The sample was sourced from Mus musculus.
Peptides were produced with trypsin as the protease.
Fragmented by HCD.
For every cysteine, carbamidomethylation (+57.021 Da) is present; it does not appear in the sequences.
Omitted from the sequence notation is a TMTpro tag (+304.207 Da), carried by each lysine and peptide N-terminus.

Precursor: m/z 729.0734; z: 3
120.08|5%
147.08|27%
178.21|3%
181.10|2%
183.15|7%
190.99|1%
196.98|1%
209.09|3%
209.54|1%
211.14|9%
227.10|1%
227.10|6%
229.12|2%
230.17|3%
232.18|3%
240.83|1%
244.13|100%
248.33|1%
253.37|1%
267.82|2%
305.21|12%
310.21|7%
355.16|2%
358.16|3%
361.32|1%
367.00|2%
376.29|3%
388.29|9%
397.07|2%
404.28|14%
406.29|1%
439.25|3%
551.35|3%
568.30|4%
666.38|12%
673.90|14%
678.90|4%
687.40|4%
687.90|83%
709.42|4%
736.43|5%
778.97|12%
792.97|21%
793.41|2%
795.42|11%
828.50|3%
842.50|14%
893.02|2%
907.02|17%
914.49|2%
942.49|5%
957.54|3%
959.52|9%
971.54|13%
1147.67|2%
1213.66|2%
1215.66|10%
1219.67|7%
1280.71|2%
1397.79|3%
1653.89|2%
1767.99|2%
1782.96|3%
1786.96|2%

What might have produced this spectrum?
VFDEFKPLVEEPQ (firm, 99%)

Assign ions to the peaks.
147.08 (y1), 244.13 (y2), 404.28 (b1), 551.35 (b2), 666.38 (b3), 795.42 (b4), 942.49 (b5), 687.90 (b6(2+)), 736.43 (b7(2+)), 792.97 (b8(2+)), 842.50 (b9(2+)), 907.02 (b10(2+)), 971.54 (b11(2+)), 227.10 (y2-17), 355.16 (y3-18), 793.41 (y7-18), 678.90 (b6-18(2+)), 376.29 (a1), 914.49 (a5), 183.15 (int(PL-28)), 211.14 (int(PL)), 229.12 (int(VE)), 310.21 (int(PLV)), 358.16 (int(VEE)), 439.25 (int(PLVE)), 568.30 (int(PLVEE)), 709.42 (int(EFK)), 120.08 (F immonium), 305.21 (whole tag)

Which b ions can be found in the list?
b1, b2, b3, b4, b5, b6, b7, b8, b9, b10 and b11.

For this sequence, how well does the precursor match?
Theoretical m/z 729.0727; mass error +0.9 ppm.

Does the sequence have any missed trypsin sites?
No, none.

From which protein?
Albumin (ALB, P02768, Homo sapiens), residues 397 to 409.